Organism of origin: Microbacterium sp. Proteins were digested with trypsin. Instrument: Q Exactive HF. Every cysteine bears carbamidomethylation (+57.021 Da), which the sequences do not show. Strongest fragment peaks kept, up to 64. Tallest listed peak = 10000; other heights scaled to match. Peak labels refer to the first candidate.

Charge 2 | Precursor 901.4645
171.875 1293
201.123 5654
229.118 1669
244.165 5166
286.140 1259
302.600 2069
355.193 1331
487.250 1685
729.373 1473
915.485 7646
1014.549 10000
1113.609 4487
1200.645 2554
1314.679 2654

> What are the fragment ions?
201.123 (a2), 229.118 (b2), 244.165 (y2), 286.140 (b3), 355.193 (y3-H2O), 487.250 (y5), 729.373 (y7), 915.485 (y9), 1014.549 (y10), 1113.609 (y11), 1200.645 (y12), 1314.679 (y13)

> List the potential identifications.
DLGTTNSVVSVLEGGEPK
Match probability: 0.99

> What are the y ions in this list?
y2, y5, y7, y9, y10, y11, y12 and y13.